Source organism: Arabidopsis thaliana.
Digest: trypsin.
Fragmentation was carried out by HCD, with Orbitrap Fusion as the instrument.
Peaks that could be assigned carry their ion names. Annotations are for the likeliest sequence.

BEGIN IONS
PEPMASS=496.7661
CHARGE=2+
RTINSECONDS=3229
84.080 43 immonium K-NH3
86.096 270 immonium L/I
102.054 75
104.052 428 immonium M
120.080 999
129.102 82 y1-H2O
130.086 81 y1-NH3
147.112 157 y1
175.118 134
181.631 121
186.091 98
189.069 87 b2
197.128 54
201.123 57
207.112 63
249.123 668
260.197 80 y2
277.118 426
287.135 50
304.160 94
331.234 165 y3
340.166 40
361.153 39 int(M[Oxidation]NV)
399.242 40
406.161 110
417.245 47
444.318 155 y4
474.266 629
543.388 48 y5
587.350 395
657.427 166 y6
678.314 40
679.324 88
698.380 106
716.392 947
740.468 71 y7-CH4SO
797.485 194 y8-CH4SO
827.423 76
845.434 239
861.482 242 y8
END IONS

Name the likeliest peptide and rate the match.
- MGM[Oxidation]NVLALK | 0.99

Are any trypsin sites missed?
Zero.

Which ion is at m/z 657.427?
m/z 657.427: y6, the last 6 residues (NVLALK), charge 1+.